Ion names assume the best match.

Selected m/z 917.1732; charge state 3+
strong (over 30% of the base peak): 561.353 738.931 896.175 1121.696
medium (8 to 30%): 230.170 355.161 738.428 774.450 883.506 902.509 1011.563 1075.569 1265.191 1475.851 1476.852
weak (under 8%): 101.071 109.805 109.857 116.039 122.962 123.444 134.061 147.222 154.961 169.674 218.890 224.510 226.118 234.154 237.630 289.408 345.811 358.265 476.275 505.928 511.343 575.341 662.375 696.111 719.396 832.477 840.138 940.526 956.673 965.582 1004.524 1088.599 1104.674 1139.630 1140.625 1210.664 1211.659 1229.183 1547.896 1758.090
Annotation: 1121.696 -> y8, 561.353 -> y8^2+, 1475.851 -> y11, 738.428 -> y11^2+, 476.275 -> b2, 575.341 -> b3, 662.375 -> b4, 719.396 -> b5, 832.477 -> b6, 1004.524 -> b8, 1075.569 -> b9, 1104.674 -> y8-17, 511.343 -> b3-64, 883.506 -> b7-64, 940.526 -> b8-64, 1011.563 -> b9-64, 1139.630 -> b10-64, 1210.664 -> b11-64, 355.161 -> int(PQE), 101.071 -> imm Q, 230.170 -> cleaved tag, 1140.625 -> b10-64 M+1, 1211.659 -> b11-64 M+1, 1476.852 -> y11 M+1
Putative peptide: (tmt)-M(ox)VVSGLDGAQAPQEPPK(tmt)QGLPR
Conf.: fairly confident, 90%
Competing matches: n/a
Formula: C114[13C]8H203N31[15N]2O36S
Theoretical neutral mass: 2748.4998 Da
Precursor error: -0.7 ppm
Intensity explained: 48%
Cleavages seen: 9 of 21
Source protein: Fatty acid synthase (FASN, A0ABI7YDG3)
Taxon: Felis catus
Precursor neutral mass: 2748.498 Da

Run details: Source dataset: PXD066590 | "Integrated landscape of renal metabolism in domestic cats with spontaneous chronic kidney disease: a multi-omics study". The sample was sourced from Felis catus. Proteins were subjected to digestion with trypsin. Acquisition was done on Orbitrap Fusion Lumos.